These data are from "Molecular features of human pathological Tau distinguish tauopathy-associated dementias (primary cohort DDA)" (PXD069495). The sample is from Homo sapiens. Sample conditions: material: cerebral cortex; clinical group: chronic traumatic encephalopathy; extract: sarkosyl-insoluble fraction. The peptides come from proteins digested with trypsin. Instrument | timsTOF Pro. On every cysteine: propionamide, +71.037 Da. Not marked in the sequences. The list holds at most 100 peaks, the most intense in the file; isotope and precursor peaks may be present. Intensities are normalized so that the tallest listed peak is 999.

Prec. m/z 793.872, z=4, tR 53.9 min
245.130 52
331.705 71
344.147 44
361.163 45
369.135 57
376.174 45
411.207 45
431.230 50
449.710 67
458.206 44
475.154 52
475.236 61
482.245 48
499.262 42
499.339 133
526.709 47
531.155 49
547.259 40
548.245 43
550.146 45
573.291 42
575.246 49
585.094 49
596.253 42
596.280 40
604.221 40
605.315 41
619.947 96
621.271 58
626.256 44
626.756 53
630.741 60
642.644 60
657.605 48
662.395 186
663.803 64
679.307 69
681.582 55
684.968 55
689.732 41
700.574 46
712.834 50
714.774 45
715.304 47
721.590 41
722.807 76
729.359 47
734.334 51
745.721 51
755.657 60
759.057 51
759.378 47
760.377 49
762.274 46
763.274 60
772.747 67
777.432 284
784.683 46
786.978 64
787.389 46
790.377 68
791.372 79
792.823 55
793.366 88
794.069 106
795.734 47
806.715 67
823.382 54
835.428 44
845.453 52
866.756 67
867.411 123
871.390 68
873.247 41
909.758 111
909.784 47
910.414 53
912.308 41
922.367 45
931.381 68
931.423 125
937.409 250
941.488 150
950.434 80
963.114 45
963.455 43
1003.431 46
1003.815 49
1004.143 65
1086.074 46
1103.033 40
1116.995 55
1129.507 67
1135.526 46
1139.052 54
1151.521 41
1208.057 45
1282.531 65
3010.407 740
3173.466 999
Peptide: YPNAELAWCQEEHKNQGYYDYVKPR
Assignment confidence: good
Theoretical neutral mass: 3171.4509 Da | Matched intensity: 15% | From protein: 2-oxoglutarate dehydrogenase complex component E1 (OGDH, Q02218) | Protein positions: 948-972 | Precursor neutral mass: 3171.459 Da | Order not fixed by the main ion series: P2-A4, L6-A7, W8-Q10, E11-Y18, V22-R25
Ions assigned:
331.71 y5++
499.34 y4
575.25 b5
642.64 y15+++
662.40 y5
759.38 b7
777.43 y6
866.76 y20+++
909.76 y21+++
1003.82 y24+++
1004.14 y24+++ isotope
1117.00 b18++